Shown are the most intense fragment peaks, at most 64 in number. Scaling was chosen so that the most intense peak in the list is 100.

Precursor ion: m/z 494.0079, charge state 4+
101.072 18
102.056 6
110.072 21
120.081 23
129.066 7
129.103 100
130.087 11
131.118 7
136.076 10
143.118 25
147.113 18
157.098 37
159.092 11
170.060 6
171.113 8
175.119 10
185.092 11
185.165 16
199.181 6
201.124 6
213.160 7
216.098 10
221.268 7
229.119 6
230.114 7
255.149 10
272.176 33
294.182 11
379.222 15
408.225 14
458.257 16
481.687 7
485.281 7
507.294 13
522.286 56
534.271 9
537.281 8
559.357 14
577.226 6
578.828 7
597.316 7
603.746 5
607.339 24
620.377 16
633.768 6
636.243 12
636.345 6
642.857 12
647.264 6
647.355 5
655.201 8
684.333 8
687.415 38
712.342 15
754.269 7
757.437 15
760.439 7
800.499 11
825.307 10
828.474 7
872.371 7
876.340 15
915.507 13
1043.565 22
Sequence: GVSSQETAGIGASAHLVNFK (99%)
PTMs: none
Calculated monoisotopic mass: 1972.0014 Da
Protein: Nicotinamide phosphoribosyltransferase (NAMPT, P43490)
Protein positions: 197-216
Species: Homo sapiens
What each peak is: {"immonium Q": 101.07, "immonium E": 102.06, "immonium H": 110.07, "immonium F": 120.08, "internal AG": 129.07, "a2": 129.10, "y1-17": 130.09, "internal GI-28": 143.12, "y1": 147.11, "b2": 157.10, "internal GI": 171.11, "internal LV-28": 185.17, "internal LV": 213.16, "internal SQ": 216.10, "internal TAG": 230.11, "y2": 294.18, "y6^2+": 379.22, "y3": 408.23, "y8^2+": 458.26, "y4": 507.29, "y10^2+": 522.29, "y11^2+": 578.83, "y12^2+": 607.34, "y5": 620.38, "y13^2+": 642.86, "y6": 757.44, "y7": 828.47, "y8": 915.51, "y10": 1043.57}

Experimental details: Sample organism: Homo sapiens. Protease: trypsin. Fragmentation method: HCD.